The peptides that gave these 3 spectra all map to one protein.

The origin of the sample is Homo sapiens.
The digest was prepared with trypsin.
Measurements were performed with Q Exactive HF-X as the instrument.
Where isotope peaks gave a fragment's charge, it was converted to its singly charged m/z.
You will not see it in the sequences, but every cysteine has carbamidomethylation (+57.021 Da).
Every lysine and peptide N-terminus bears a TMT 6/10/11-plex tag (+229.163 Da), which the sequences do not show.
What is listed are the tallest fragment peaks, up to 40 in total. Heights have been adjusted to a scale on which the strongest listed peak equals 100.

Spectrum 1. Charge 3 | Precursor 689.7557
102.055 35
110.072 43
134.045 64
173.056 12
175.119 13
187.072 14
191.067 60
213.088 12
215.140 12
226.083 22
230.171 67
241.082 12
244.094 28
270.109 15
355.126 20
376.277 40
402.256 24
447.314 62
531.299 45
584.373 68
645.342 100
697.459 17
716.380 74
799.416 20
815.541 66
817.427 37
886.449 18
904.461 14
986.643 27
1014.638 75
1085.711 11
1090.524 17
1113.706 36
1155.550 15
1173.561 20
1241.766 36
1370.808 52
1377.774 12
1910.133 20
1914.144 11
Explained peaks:
376.277 y1+
447.314 y2+
584.373 y3+
697.459 y4+
815.541 b3+
1014.638 b5+
1113.706 b6+
1241.766 b7+
1370.808 b8+
986.643 a5+
1085.711 a6+
102.055 imm E
110.072 imm H
230.171 intact tag
Rank 1: KLDAQVQELHAK
Conf.: 99%

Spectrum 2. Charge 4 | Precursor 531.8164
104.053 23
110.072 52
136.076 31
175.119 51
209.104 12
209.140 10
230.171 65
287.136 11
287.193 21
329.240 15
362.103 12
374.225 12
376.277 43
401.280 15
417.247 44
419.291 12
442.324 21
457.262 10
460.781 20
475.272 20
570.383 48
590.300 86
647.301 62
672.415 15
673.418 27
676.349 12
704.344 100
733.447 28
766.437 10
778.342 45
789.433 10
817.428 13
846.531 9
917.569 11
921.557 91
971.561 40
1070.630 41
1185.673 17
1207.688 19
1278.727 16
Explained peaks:
175.119 y1+
971.561 y7+
1070.630 y8+
1207.688 y9+
1278.727 y10+
329.240 b1+
442.324 b2+
570.383 b3+
733.447 b4+
846.531 b5+
917.569 b6+
110.072 imm H
136.076 imm Y
230.171 intact tag
Rank 1: VIQYLAHVASSHKGR
Conf.: 99%

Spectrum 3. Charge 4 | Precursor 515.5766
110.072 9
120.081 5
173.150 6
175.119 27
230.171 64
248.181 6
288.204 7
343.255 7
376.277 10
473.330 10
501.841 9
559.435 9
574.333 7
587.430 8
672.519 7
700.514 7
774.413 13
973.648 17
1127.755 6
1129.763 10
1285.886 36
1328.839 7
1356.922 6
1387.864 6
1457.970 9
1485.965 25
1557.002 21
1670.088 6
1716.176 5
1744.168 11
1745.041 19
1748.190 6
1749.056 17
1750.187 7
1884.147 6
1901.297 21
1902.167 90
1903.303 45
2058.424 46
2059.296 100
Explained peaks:
175.119 y1+
574.333 y5+
774.413 y7+
587.430 b1+
700.514 b2+
1285.886 b5+
1356.922 b6+
1485.965 b7+
1557.002 b8+
1670.088 b9+
559.435 a1+
672.519 a2+
1457.970 a7+
2059.296 precursor+
230.171 intact tag
Rank 1: KLLKDAEALSQR
Conf.: 99%

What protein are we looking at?
Myosin-10 (MYH10, P35580).